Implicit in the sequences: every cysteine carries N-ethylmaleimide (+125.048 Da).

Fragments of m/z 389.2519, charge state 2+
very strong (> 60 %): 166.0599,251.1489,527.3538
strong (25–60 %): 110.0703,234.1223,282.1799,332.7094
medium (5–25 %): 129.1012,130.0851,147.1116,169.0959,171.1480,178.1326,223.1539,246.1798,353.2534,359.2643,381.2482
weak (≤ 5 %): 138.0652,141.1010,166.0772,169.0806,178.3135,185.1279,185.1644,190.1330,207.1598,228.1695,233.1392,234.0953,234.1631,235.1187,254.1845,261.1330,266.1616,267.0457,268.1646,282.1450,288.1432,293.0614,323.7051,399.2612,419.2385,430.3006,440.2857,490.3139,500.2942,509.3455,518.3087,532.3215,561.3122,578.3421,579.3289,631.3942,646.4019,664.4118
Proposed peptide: IHPALVK [0.99]
Mods: none | Formula: C37H64N10O8 | Error: -2.1 ppm | Bonds covered: 6 of 6 | Precursor neutral mass: 776.489 Da
Fragment annotation: 527.3538 = y(5); 251.1489 = b(2); 282.1799 = int PAL; 110.0703 = Imm-H; 332.7094 = y(6)++; 223.1539 = a(2); 169.0959 = int PA; 381.2482 = int PALV; 147.1116 = y(1); 246.1798 = y(2); 129.1012 = y(1)-H2O; 130.0851 = y(1)-NH3; 359.2643 = y(3); 430.3006 = y(4); 532.3215 = b(5); 419.2385 = b(4); 141.1010 = int PA-CO; 664.4118 = y(6); 631.3942 = b(6); 228.1695 = y(2)-H2O; 235.1187 = int HP; 185.1279 = int AL; 233.1392 = b(2)-H2O

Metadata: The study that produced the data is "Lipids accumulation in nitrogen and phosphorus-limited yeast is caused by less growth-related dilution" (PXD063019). Organisms in this study: Yarrowia lipolytica and Rhodotorula toruloides. Enzymatic digestion was performed using trypsin. Fragment ions were generated by HCD.